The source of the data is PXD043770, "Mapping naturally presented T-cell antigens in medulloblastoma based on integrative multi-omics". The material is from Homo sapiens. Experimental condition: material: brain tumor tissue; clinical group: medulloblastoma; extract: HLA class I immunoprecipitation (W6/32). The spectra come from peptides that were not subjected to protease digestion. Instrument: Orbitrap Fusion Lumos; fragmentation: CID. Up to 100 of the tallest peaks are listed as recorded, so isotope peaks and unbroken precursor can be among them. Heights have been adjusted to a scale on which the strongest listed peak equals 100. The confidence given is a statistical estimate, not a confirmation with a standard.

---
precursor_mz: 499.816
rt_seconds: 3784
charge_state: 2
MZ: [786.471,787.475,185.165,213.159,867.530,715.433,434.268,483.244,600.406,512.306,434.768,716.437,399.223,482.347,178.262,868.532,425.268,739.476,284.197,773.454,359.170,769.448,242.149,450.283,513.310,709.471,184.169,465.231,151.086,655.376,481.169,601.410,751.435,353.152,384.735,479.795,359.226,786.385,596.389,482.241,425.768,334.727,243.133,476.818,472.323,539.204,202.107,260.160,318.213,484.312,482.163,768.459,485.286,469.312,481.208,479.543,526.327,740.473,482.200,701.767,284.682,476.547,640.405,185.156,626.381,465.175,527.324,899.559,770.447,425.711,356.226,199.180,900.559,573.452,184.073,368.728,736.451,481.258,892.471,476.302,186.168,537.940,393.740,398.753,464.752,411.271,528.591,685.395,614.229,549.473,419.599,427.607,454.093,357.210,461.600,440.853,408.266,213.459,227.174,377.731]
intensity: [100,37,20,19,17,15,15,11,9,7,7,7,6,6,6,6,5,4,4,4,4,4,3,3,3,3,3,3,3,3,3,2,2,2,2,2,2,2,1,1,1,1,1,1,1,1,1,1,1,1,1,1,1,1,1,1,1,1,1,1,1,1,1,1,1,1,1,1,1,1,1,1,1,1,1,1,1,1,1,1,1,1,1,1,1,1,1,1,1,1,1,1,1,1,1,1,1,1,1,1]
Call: VLADLKVQL (very high, 99%)
PTMs: none
Elemental formula: C46H83N11O13
Calculated mass: 997.6172 Da
Matched intensity: 76%
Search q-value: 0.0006
Protein: Prefoldin subunit 4 (PFDN4, Q9NQP4)
Stretches of unproven order: none
Assignments: y2 (260.160), y3 (359.226), y5 (600.406), y6 (715.433), y7 (786.471), y7++ (393.740), y8 (899.559), y8++ (450.283), b2 (213.159), b3 (284.197), b4 (399.223), b5 (512.306), b6 (640.405), b7 (739.476), b8 (867.530), b8++ (434.268), y2-H2O (242.149), y2-NH3 (243.133), y4-H2O (469.312), y7-H2O (768.459), y7-NH3 (769.448), y7-H2O++ (384.735), b8-H2O++ (425.268), a2 (185.165), a5 (484.312), int KVQ (356.226), int DLK (357.210), a2 isotope (186.168), b8-H2O++ isotope (425.768), b8++ isotope (434.768), b5 isotope (513.310), y5 isotope (601.410), y6 isotope (716.437), b7 isotope (740.473), y7-NH3 isotope (770.447), y7 isotope (787.475), b8 isotope (868.532), y8 isotope (900.559)